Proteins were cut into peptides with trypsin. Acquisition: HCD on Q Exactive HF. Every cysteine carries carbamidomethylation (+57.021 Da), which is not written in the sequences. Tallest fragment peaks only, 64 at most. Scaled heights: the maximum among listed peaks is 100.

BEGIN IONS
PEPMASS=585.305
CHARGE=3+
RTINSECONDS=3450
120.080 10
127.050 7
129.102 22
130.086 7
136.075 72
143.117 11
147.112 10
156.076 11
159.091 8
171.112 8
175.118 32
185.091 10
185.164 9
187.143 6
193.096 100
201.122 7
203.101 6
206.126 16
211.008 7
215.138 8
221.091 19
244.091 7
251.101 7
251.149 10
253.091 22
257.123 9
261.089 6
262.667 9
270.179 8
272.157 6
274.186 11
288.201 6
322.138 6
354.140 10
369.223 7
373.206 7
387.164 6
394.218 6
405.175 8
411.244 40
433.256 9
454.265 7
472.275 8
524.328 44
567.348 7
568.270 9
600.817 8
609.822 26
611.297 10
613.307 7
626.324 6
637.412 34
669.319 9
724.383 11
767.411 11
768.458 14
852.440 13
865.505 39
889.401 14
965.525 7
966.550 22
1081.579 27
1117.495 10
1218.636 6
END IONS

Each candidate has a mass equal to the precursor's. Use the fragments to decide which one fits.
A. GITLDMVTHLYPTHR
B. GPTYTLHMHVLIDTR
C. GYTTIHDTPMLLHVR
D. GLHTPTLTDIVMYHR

C. How many b and y ions does each candidate match? 4 for A, 1 for B, 19 for C and 2 for D.

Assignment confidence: very high, 99%
Fragment matches:
  136.075 immonium Y
  175.118 y1
  185.091 int. TT-H2O
  187.143 int. TI-CO
  193.096 a2
  203.101 int. TT
  206.126 y3++
  215.138 int. TI
  221.091 b2
  251.149 int. IH
  253.091 int. HD
  262.667 y4++
  274.186 y2
  322.138 b3
  354.140 int. HDT
  394.218 y3-NH3
  405.175 b4-H2O
  411.244 y3
  433.256 y7++
  524.328 y4
  600.817 y10-H2O++
  609.822 y10++
  637.412 y5
  767.411 y13++
  768.458 y6
  865.505 y7
  889.401 b8
  966.550 y8
  1081.579 y9
  1117.495 b10
  1218.636 y10